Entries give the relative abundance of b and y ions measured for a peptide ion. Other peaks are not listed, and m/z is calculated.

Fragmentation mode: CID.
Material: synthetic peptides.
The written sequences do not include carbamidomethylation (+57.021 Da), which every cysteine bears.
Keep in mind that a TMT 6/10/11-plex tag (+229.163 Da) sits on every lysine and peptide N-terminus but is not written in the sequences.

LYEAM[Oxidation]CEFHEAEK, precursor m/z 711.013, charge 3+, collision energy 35
343.2543	5	b1
376.2757	31	y1
421.7321	22	y5++
495.2663	23	y6++
505.3183	31	y2
506.3176	11	b2
559.7876	3	y7++
576.3555	100	y3
635.3602	22	b3
639.8029	4	y8++
706.3973	4	b4
713.8203	7	b9++
748.8392	11	y10++
778.3416	67	b10++
813.8601	35	b11++
842.4570	30	y5
853.4327	18	b5
878.3814	21	b12++
894.8922	13	y12++
989.5254	19	y6
1013.4634	4	b6
1118.5680	2	y7
1142.5060	20	b7
1289.5743	28	b8

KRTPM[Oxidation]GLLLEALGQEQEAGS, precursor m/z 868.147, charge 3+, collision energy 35
363.1510	1	y4
491.2096	2	y5
544.8362	2	b5++
573.3469	2	b6++
587.4281	2	b1
620.2522	2	y6
629.8889	8	b7++
686.4310	20	b8++
743.5292	31	b2
748.3108	41	y7
805.3323	14	y8
807.4943	74	b10++
843.0128	76	b11++
844.5769	21	b3
899.5549	100	b12++
918.4163	6	y9
928.0656	29	b13++
941.6296	1	b4
989.4534	6	y10
992.0949	65	b14++
1008.5070	1	y19++
1056.6162	69	b15++
1088.6650	11	b5
1118.4960	4	y11
1120.6455	35	b16++
1185.1667	27	b17++
1220.6853	6	b18++
1231.5801	2	y12

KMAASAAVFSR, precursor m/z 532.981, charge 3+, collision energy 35
175.1190	6	y1
262.1510	1	y2
294.2177	14	b1++
359.7379	22	b2++
395.2565	29	b3++
409.2194	6	y3
430.7751	20	b4++
474.2910	35	b5++
505.7580	4	y10++
508.2878	9	y4
509.8096	32	b6++
545.3282	100	b7++
579.3250	11	y5
587.4281	2	b1
594.8624	80	b8++
650.3621	9	y6
668.3966	22	b9++
711.9126	20	b10++
737.3940	19	y7
808.4312	18	y8
860.5428	1	b4
879.4683	9	y9
1010.5088	9	y10
1089.6490	2	b7

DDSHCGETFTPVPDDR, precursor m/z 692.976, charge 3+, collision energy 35
290.1459	56	y2
342.6612	9	b4++
345.1971	6	b1
349.6770	4	y6++
400.2009	3	y7++
422.6765	24	b5++
451.1872	15	b6++
460.2241	42	b2
502.2256	59	y4
515.7085	100	b7++
524.2589	3	y9++
547.2561	10	b3
566.2324	71	b8++
601.2940	6	y5
617.2910	33	y11++
639.7665	50	b9++
684.3151	28	b4
698.3468	46	y6
738.8168	8	b11++
765.8357	3	y13++
788.3510	69	b12++
799.3945	87	y7
809.3517	44	y14++
844.3457	5	b5
866.8652	1	y15++
894.3908	94	b14++
901.3671	3	b6
946.4629	41	y8
951.9043	19	b15++
1030.4098	8	b7
1047.5105	31	y9
1131.4574	1	b8
1176.5531	4	y10
1233.5746	12	y11
1278.5259	4	b9
1379.5735	5	b10
1393.6052	4	y12

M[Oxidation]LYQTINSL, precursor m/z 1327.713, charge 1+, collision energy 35
377.2056	2	b1
490.2897	8	b2
653.3530	26	b3
675.3672	2	y6
781.4116	47	b4
838.4305	10	y7
882.4592	56	b5
951.5146	14	y8
995.5433	100	b6
1109.5863	80	b7
1196.6183	78	b8

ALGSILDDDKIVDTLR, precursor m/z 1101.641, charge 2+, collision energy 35
389.2507	39	y3
414.2914	10	b2
471.3128	9	b3
504.2776	7	y4
558.3448	17	b4
594.8611	5	y8++
603.3461	7	y5
652.3746	12	y9++
671.4290	18	b5
709.8881	1	y10++
716.4301	6	y6
743.9295	4	b10++
766.4301	1	y11++
784.5130	14	b6
800.4716	5	b11++
822.9721	2	y12++
850.0057	6	b12++
866.4882	3	y13++
894.9988	6	y14++
899.5400	83	b7
907.5192	13	b13++
951.5409	12	y15++
958.0430	3	b14++
1014.5669	96	b8
1073.6880	100	y7
1129.5939	77	b9
1188.7150	76	y8
1303.7419	74	y9
1418.7688	18	y10
1486.8517	7	b10
1531.8529	20	y11
1599.9358	10	b11
1644.9370	7	y12
1699.0042	8	b12
1731.9690	6	y13
1788.9905	15	y14
1814.0311	72	b13
1902.0745	8	y15
1915.0789	2	b14

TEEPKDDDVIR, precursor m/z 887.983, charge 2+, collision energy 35
288.2030	2	y2
331.2179	7	b1
387.2714	66	y3
460.2605	26	b2
502.2984	85	y4
545.3087	2	y7++
579.8240	12	b6++
589.3031	47	b3
593.8351	37	y8++
617.3253	93	y5
637.3375	12	b7++
658.3564	17	y9++
686.3558	5	b4
694.8509	25	b8++
722.8777	6	y10++
732.3522	9	y6
744.3851	15	b9++
800.9272	29	b10++
1043.6138	7	b5
1089.6101	2	y7
1158.6406	100	b6
1186.6630	71	y8
1273.6676	85	b7
1315.7056	20	y9
1388.6946	71	b8
1444.7480	10	y10
1487.7629	8	b9
1600.8470	27	b10